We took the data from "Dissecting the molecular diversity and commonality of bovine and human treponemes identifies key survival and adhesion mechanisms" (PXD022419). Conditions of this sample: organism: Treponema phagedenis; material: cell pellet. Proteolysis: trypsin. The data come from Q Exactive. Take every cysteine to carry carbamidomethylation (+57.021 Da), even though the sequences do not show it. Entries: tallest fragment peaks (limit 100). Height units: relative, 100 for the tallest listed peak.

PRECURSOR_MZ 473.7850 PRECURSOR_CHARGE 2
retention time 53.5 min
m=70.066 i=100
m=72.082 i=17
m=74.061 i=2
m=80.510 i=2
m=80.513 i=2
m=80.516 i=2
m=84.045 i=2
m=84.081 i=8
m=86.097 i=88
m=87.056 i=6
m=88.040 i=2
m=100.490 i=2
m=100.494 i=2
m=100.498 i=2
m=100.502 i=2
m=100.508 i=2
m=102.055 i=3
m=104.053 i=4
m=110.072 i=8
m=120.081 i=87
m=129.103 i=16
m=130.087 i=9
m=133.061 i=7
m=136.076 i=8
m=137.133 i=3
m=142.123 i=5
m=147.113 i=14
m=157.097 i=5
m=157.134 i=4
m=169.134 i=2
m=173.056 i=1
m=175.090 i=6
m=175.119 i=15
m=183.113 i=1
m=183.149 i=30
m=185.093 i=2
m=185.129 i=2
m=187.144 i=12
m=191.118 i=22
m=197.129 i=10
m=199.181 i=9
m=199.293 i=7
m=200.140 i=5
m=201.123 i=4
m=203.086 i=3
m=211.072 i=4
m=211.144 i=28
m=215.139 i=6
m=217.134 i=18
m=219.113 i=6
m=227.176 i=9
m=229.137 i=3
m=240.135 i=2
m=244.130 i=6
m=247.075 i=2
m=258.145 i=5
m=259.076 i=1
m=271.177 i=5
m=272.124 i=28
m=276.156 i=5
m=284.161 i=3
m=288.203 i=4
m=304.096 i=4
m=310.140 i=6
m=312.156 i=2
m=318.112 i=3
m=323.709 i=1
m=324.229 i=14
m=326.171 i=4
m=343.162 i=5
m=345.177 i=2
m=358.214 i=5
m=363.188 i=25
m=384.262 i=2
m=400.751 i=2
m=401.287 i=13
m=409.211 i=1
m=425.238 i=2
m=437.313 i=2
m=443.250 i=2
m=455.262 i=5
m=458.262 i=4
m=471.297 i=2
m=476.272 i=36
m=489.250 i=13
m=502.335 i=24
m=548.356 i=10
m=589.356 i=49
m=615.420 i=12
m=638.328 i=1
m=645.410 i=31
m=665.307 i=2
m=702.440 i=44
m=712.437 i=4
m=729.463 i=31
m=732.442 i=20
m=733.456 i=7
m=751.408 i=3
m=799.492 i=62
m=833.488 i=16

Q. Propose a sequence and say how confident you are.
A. FPLILSEK - secure, 99%

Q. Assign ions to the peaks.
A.
P immonium 70.066
L/I immonium 86.097
F immonium 120.081
y7 799.492
y5 589.356
y6 702.440
y4 476.272
PL-CO internal 183.149
PL internal 211.144
y3 363.188
a2 217.134
y1-H2O 129.103
y1 147.113
PLI internal 324.229
LI internal 227.176
y1-NH3 130.087
LI-CO internal 199.181
K-NH3 immonium 84.081
y2 276.156
y2-H2O 258.145
b3 358.214
y4-H2O 458.262
LS internal 201.123
E immonium 102.055
PLIL internal 437.313
y3-H2O 345.177
b4 471.297
E-H2O immonium 84.045
ILSE internal 443.250
LS-H2O internal 183.113

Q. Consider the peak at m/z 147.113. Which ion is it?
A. The peak at m/z 147.113 is the ion y1, which here means the last residue (K), charge 1+.

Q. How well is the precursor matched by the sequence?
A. The theoretical value, m/z 473.7840, yields a relative error of +2.0 ppm.

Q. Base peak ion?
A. m/z 70.066: P immonium, the immonium ion of proline.

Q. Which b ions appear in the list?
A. b3 and b4.